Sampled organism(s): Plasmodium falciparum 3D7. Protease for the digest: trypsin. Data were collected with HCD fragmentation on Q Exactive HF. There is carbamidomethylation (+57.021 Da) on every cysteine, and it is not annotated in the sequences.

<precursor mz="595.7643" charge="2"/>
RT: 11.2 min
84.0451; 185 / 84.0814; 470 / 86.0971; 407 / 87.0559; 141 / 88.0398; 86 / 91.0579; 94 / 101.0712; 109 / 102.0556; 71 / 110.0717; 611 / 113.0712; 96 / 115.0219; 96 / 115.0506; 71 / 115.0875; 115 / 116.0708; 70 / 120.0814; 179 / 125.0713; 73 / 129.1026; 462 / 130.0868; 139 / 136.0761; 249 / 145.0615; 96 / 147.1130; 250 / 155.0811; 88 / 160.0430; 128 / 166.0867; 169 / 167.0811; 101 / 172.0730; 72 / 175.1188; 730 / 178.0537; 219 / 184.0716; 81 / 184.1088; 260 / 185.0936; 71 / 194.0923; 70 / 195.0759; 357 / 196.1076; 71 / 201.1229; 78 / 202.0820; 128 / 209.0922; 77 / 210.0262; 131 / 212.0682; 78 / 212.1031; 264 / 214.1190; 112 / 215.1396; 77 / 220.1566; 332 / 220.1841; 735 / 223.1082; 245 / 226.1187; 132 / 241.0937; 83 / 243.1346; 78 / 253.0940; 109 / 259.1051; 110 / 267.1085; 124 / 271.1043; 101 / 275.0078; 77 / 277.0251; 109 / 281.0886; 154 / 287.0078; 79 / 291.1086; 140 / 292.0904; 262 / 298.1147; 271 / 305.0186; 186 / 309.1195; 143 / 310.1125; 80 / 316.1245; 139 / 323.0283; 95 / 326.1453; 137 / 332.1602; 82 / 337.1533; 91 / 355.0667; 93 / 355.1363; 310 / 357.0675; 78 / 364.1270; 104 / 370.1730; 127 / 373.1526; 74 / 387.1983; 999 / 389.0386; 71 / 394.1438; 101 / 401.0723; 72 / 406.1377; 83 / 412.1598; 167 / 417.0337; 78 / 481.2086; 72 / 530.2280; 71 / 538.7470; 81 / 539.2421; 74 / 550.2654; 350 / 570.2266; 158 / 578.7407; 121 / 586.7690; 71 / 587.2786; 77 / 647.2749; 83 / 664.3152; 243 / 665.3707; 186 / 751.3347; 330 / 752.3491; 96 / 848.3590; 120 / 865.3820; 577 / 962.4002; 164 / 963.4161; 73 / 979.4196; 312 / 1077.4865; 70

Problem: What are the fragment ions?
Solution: 87.0559 a1; 88.0398 D immonium; 136.0761 Y immonium; 175.1188 y1; 184.1088 a2; 194.0923 b2-H2O; 195.0759 b2-NH3; 212.1031 b2; 298.1147 int(NNS-H2O); 309.1195 b3-NH3; 316.1245 int(NNS); 326.1453 b3; 370.1730 y3-NH3; 387.1983 y3; 481.2086 y8-H2O 2+; 530.2280 y9-NH3 2+; 538.7470 y9 2+; 550.2654 y4; 647.2749 y5-NH3; 664.3152 y5; 751.3347 y6; 848.3590 y7-NH3; 865.3820 y7; 962.4002 y8-NH3; 979.4196 y8

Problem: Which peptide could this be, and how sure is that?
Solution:
1) NPNNSNYPDR [high, 99%]

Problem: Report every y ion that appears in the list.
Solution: y1, y3, y4, y5, y6, y7, y8 and y9.

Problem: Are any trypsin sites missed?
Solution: It has none.

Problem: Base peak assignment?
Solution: m/z 387.1983, ion y3, the last 3 residues (PDR), charge 1+.

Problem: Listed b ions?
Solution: b2 and b3.